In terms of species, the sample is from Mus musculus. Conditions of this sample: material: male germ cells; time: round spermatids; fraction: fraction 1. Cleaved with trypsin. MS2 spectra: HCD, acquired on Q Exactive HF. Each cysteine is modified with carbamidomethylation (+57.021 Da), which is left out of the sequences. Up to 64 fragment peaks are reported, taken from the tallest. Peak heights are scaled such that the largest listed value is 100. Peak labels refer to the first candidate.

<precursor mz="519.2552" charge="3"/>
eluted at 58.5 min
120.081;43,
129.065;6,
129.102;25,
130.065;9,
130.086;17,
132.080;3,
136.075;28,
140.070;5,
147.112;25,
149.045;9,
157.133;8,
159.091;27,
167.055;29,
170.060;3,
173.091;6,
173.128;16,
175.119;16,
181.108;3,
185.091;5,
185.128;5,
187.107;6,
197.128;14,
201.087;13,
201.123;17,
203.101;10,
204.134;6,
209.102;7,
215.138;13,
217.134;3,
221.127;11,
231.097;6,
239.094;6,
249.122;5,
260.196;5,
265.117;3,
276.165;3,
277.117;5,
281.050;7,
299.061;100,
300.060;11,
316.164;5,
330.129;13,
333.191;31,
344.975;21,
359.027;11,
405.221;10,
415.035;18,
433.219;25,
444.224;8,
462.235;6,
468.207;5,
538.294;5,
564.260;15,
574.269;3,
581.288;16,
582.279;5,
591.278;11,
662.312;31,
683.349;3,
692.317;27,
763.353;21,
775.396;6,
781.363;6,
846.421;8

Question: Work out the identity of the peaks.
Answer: 129.10 y(1)-H2O, 130.09 y(1)-NH3, 147.11 y(1), 159.09 immonium W, 215.14 a(2), 316.16 y(2)-NH3, 330.13 internal-AEE, 333.19 y(2), 433.22 b(4)-H2O, 444.22 y(3)-H2O, 462.24 y(3), 564.26 b(5)-H2O, 591.28 y(4), 662.31 y(5), 692.32 b(6)-H2O, 763.35 b(7)-H2O, 775.40 y(6), 781.36 b(7)

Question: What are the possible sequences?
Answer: ELAHMQALAEEWK (0.99)

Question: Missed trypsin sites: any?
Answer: The peptide contains none.

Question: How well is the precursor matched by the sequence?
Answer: The mass error is -4.0 ppm, as the calculated m/z is 519.2573.

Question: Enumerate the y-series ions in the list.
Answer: y1, y2, y3, y4, y5 and y6.

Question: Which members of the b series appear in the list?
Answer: b7.